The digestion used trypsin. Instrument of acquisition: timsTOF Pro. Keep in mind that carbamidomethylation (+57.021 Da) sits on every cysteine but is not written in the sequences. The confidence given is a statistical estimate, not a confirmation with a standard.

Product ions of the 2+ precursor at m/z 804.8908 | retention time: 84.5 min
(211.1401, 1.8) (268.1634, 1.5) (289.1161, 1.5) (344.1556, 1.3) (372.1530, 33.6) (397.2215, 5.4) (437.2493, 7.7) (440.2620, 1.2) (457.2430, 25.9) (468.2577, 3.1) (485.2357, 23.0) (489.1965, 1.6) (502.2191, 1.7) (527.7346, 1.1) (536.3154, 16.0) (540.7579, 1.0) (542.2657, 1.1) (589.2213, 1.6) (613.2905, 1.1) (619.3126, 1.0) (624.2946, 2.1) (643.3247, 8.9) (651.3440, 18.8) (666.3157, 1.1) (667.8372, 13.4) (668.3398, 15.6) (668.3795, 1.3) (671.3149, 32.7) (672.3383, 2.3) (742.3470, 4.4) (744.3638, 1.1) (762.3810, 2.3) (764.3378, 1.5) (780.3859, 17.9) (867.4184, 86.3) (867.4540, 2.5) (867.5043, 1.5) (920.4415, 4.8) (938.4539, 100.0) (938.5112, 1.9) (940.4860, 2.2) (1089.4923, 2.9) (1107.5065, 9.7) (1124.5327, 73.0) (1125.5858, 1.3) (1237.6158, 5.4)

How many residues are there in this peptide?
Number of residues: 13.

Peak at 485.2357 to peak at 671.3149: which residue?
Peak-to-peak difference 186.0792; matches tryptophan (W), residue mass 186.0793.

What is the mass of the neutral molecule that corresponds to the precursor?
A neutral mass of 1607.767 Da follows from (m/z − 1.00728) × 2.

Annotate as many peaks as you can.
437.2493 is y3 +YVR | 536.3154 is y4 +V | 651.3440 is y5 +D | 780.3859 is y6 +E | 867.4184 is y7 +S | 938.4539 is y8 +A | 1124.5327 is y9 +W | 1237.6158 is y10 +I | 619.3126 is y10++ | 667.8372 is y11++ +P | 372.1530 is b3 +(-17.03)-QYP | 485.2357 is b4 +I | 671.3149 is b5 +W | 742.3470 is b6 +A | 762.3810 is y6-H2O | 920.4415 is y8-H2O | 1107.5065 is y9-NH3 | 344.1556 is a3 | 457.2430 is a4 | 643.3247 is a5 | 397.2215 is internal-PIW | 468.2577 is internal-PIWA | 668.3398 is y11++ isotope

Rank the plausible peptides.
(-17.03)-QYPIWASEDVYVR, 0.99